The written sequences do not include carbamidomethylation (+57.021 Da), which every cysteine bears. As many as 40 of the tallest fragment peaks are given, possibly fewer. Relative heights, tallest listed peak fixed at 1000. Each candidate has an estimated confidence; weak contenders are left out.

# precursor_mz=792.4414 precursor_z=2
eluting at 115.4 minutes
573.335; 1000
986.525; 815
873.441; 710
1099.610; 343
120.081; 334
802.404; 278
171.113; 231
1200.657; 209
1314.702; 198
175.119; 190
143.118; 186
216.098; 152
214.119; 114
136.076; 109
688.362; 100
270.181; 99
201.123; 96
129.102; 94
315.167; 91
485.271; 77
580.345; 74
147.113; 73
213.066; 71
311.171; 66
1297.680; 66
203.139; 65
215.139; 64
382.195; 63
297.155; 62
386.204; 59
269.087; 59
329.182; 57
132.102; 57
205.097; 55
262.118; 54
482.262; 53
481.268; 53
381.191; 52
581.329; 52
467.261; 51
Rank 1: GLVNTLLANDPTSLR, probability 99%
Modified residues: none | Error: +0.2 ppm | Explained intensity: 81% | Backbone bonds with an ion: 10 of 14 | Protein match: Serine/threonine-protein kinase mTOR (MTOR, P42345) | Location: 2203-2217 | Species: Homo sapiens
Ion assignments:
573.335; 1000 = y5
986.525; 815 = y9
873.441; 710 = y8
1099.610; 343 = y10
120.081; 334 = none
802.404; 278 = y7
171.113; 231 = b2
1200.657; 209 = y11
1314.702; 198 = y12
175.119; 190 = y1
143.118; 186 = a2
216.098; 152 = internal NT
214.119; 114 = internal VN
136.076; 109 = none
688.362; 100 = y6
270.181; 99 = b3
201.123; 96 = internal SL
129.102; 94 = none
315.167; 91 = internal VNT
485.271; 77 = b5
580.345; 74 = b6-H2O
147.113; 73 = none
213.066; 71 = none
311.171; 66 = internal NTL-H2O
1297.680; 66 = y12-NH3
203.139; 65 = none
215.139; 64 = internal TL
382.195; 63 = none
297.155; 62 = internal VNT-H2O
386.204; 59 = none
269.087; 59 = none
329.182; 57 = internal NTL
132.102; 57 = none
205.097; 55 = none
262.118; 54 = none
482.262; 53 = none
481.268; 53 = none
381.191; 52 = none
581.329; 52 = b6-NH3
467.261; 51 = b5-H2O

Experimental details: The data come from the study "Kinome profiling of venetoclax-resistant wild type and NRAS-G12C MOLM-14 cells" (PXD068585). Species of origin: Homo sapiens. Experimental condition: strain: MOLM-14; material: cells; genotype: NRAS G12C; extract: multiplexed kinase inhibitor bead enrichment. Enzyme: trypsin. MS instrument: Q Exactive HF | fragmentation: HCD.